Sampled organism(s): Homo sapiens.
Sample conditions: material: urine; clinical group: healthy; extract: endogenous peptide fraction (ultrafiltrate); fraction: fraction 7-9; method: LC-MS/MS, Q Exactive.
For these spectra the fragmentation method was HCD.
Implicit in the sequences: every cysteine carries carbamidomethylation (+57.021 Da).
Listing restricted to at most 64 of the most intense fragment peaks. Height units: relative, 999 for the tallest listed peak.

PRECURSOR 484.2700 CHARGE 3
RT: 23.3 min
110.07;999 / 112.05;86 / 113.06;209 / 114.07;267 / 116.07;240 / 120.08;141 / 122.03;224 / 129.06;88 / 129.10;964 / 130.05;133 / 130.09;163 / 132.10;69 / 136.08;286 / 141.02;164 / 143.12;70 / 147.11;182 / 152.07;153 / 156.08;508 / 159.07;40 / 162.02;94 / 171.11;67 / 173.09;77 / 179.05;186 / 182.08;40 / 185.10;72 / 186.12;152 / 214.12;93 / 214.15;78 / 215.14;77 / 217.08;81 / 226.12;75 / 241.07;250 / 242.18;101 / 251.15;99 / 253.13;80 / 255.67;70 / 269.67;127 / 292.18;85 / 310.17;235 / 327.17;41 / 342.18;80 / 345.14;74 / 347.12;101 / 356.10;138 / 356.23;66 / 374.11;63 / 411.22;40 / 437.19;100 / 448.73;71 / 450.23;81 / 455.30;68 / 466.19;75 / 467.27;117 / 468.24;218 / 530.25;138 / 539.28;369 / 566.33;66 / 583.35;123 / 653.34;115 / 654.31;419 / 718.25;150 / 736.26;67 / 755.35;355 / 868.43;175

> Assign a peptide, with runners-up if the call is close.
1. LKNVQLTDAGTYK [0.99]

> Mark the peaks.
147.11 y1
310.17 y2
411.22 y3
468.24 y4
539.28 y5
654.31 y6
755.35 y7
868.43 y8
242.18 b2
356.23 b3
455.30 b4
583.35 b5
292.18 b5++
129.10 y1-H2O
130.09 y1-NH3
450.23 y4-H2O
566.33 b5-NH3
342.18 internal NVQ
345.14 internal TDAG
136.08 imm(Y)

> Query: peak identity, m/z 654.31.
m/z 654.31 is labelled y6, which refers to the last 6 residues (DAGTYK), charge 1+.

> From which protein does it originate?
V-set domain-containing T-cell activation inhibitor 1 (VTCN1, Q7Z7D3), residues 117 to 129.

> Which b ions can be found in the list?
b2, b3, b4 and b5.

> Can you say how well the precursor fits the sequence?
Using the theoretical m/z of 484.2682, one obtains an error of +3.7 ppm.